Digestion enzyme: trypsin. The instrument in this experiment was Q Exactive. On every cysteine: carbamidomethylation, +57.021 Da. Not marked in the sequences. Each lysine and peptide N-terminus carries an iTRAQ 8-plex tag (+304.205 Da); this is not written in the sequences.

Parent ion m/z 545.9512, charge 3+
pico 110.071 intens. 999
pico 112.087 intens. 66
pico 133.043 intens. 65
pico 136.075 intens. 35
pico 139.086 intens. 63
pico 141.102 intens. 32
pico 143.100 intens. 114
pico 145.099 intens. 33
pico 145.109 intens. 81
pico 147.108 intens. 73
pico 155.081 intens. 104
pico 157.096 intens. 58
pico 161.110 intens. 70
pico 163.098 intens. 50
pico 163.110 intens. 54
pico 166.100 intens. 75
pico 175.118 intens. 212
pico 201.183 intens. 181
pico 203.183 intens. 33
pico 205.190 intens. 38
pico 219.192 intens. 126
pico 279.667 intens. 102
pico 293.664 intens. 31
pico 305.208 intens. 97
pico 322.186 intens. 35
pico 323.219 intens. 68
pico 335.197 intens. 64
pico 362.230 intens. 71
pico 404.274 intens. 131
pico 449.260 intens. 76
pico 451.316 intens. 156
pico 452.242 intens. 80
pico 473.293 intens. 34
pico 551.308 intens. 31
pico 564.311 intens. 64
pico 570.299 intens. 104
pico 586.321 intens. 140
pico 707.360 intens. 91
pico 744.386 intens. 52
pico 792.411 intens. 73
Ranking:
1) VCVEHHTFFR (0.99)
Mods: only the fixed ones
Theoretical neutral mass: 1634.8294 Da
Explained intensity: 45%
Bond coverage: 7 of 9
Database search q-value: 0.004
Observed mass: 1634.832 Da
Marked peaks: 110.07 imm. H, 112.09 imm. R-NH3, 133.04 imm. C(cam), 175.12 y1, 322.19 y2, 404.27 b1, 564.31 b2, 570.30 y4, 707.36 y5, 792.41 b4